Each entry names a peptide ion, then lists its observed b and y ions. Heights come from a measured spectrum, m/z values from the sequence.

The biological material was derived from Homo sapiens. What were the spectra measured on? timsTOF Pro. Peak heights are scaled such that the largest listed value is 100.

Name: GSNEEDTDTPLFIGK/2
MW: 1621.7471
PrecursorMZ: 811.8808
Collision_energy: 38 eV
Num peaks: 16
204.134 100 y2
317.218 86 y3
464.287 47 y4
517.189 91 b5
577.371 57 y5
632.216 57 b6
674.424 45 y6
733.263 39 b7
775.471 65 y7
848.290 51 b8
890.498 51 y8
949.338 62 b9
991.546 8 y9
1106.573 51 y10
1159.475 22 b11
1235.615 47 y11

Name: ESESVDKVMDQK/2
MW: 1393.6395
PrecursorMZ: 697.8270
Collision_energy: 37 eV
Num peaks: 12
390.198 65 y3
521.239 67 y4
620.307 20 y5
748.402 38 y6
775.347 54 b7
863.429 86 y7
874.415 85 b8
962.498 100 y8
1005.456 49 b9
1049.530 50 y9
1120.483 38 b10
1178.572 21 y10

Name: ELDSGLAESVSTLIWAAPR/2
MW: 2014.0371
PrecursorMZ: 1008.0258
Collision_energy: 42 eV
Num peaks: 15
343.209 59 y3
414.246 74 y4
445.193 100 b4
600.325 64 y5
615.298 54 b6
686.336 46 b7
713.409 29 y6
815.378 61 b8
826.493 19 y7
902.410 15 b9
1001.479 42 b10
1014.573 48 y9
1113.641 36 y10
1329.716 16 y12
1400.753 40 y13

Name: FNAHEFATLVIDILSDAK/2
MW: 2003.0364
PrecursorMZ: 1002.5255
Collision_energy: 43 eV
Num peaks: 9
470.215 100 b4
533.293 85 y5
646.377 74 y6
973.556 61 y9
1031.495 15 b9
1086.641 49 y10
1187.688 76 y11
1258.725 74 y12
1534.836 75 y14

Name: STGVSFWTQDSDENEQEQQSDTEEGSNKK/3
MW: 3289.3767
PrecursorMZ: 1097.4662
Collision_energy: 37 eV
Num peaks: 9
345.177 89 b4
432.209 64 b5
579.277 76 b6
611.781 100 y11 2+
740.332 12 y13 2+
765.357 70 b7
1091.454 96 y19 2+
1356.561 86 y23 2+
1473.611 75 y25 2+

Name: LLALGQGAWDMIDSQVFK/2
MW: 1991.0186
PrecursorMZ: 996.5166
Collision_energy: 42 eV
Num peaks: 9
227.175 24 b2
411.297 47 b4
608.340 84 y5
723.367 42 y6
724.435 100 b8
836.451 44 y7
1025.542 48 b10
1339.635 45 y11
1581.737 55 y14

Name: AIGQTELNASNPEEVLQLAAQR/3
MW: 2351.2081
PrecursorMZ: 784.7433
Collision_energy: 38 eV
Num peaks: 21
303.178 39 y2
343.701 44 y6 2+
370.208 26 b4
374.215 36 y3
445.252 50 y4
514.298 4 y9 2+
558.336 100 y5
600.299 34 b6
627.346 51 y11 2+
686.394 53 y6
713.383 22 b7
799.478 31 y7
827.426 4 b8
898.463 41 b9
898.547 54 y8
985.495 45 b10
1027.589 26 y9
1084.551 37 y20 2+
1099.538 36 b11
1253.685 30 y11
1367.728 24 y12

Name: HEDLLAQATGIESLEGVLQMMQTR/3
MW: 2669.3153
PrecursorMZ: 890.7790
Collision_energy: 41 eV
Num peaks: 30
276.167 61 y2
404.203 66 b7 2+
404.225 72 y3
439.722 93 b8 2+
495.220 60 b4
535.266 91 y4
575.299 63 b11 2+
596.794 36 y10 2+
608.304 32 b5
639.820 66 b12 2+
666.306 42 y5
679.341 33 b6
683.336 68 b13 2+
739.878 34 b14 2+
794.365 83 y6
804.399 54 b15 2+
807.400 41 b7
878.437 6 b8
882.444 32 b17 2+
907.449 64 y7
938.986 38 b18 2+
979.484 100 b9
1003.015 38 b19 2+
1006.517 40 y8
1036.506 34 b10
1063.539 33 y9
1149.590 40 b11
1192.581 60 y10
1278.632 40 b12
1392.697 40 y12

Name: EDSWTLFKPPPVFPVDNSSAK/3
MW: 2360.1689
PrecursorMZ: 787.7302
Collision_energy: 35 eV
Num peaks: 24
305.182 46 y3
332.109 31 b3
409.206 52 y8 2+
482.740 68 y9 2+
506.257 79 y5
518.188 23 b4
601.298 38 b10 2+
619.236 13 b5
621.284 41 y6
629.327 27 y12 2+
649.824 24 b11 2+
677.854 100 y13 2+
720.352 32 y7
741.901 30 y14 2+
815.435 44 y15 2+
817.405 56 y8
922.501 53 y17 2+
964.473 28 y9
1007.483 24 b8
1104.536 38 b9
1160.595 25 y11
1257.647 31 y12
1354.700 27 y13
1544.778 6 b13

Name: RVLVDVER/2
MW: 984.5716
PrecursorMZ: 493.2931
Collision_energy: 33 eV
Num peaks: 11
304.162 23 y2
369.261 19 b3
403.230 86 y3
468.329 27 b4
518.257 100 y4
583.356 41 b5
617.325 27 y5
682.425 28 b6
730.409 65 y6
811.467 28 b7
829.478 30 y7